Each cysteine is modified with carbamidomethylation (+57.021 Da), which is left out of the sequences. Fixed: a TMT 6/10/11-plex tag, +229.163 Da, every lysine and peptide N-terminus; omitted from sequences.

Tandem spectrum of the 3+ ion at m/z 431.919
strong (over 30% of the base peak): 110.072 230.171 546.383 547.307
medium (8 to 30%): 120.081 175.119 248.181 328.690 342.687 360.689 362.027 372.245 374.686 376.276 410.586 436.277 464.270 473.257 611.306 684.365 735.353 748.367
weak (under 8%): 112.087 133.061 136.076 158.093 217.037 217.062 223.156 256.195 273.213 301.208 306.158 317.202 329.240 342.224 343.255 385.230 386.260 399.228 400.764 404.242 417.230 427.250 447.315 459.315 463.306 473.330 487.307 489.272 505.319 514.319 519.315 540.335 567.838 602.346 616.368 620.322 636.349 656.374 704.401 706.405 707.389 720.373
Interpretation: SFM[Oxidation]HIGK
Match probability: 98%
Modified residues: oxidation on M3
Formula: C53[13C]8H98N12[15N]2O14S
Calculated monoisotopic mass: 1292.7317 Da
Bonds covered: 5 of 6
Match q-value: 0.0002
From protein: GDP-mannose 4,6 dehydratase (Gmds, F7FFK9)
Taxon: Rattus norvegicus
Order not fixed by the main ion series: I5-G6
Matched peaks:
y1	376.276
y3	546.383
y4^2+	342.224
y6^2+	489.272
b1	317.202
b2	464.270
b3	611.306
b4	748.367
b4^2+	374.686
b3-64	547.307
b4-64	684.365
a2	436.277
a4	720.373
prec-64^3+	410.586
Imm-H	110.072
Imm-F	120.081
cleaved tag	230.171

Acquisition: The sample was sourced from Rattus norvegicus. The sample: material: adenohypophysis; multiplexed conditions: negative control and GnRH (gonadorelin) treated. Digest: trypsin. Tandem mass spectra were obtained on Q Exactive HF by means of HCD fragmentation.